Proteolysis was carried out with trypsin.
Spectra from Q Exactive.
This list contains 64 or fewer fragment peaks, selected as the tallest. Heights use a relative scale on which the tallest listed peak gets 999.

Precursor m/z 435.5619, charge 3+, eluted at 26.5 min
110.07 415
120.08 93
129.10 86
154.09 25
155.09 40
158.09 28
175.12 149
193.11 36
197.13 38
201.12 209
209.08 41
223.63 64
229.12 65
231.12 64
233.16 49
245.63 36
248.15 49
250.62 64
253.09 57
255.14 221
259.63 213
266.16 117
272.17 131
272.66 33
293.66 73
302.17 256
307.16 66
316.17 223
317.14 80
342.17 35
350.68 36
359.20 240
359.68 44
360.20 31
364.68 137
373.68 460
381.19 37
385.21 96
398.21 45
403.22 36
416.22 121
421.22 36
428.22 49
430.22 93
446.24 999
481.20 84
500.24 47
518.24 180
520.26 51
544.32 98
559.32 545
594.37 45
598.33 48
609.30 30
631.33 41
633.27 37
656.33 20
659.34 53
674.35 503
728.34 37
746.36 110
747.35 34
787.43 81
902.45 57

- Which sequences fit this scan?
  HKHDLDLSSPR [99%]

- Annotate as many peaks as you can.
  446.24: y4, 559.32: y5, 674.35: y6, 373.68: b6^2+, 110.07: H immonium, 359.20: y3, 316.17: b5^2+, 255.14: y2-17, 259.63: b4^2+, 201.12: int(LS), 518.24: b4, 175.12: y1, 364.68: b6-18^2+, 272.17: y2, 266.16: b2, 746.36: b6, 385.21: b3-18, 430.22: b7^2+, 481.20: int(HDLD), 787.43: y7, 307.16: b5-18^2+, 229.12: int(DL), 250.62: b4-18^2+, 253.09: int(HD), 520.26: y9^2+, 248.15: b2-18, 428.22: y4-18, 500.24: b4-18, 631.33: b5, 381.19: int(KHD), 728.34: b6-18, 403.22: b3, 193.11: b3-18^2+, 421.22: b7-18^2+, 342.17: y3-17, 158.09: y1-17, 656.33: y6-18

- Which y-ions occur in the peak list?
  y1, y2, y3, y4, y5, y6, y7 and y9.

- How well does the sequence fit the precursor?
  From the calculated m/z, 435.5617, an error of +0.4 ppm follows.

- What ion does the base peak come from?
  Peak at m/z 446.24, assigned y4: the last 4 residues (SSPR), charge 1+.

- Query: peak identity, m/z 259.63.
  m/z 259.63 is due to b4^2+, that is, the first 4 residues (HKHD), charge 2+.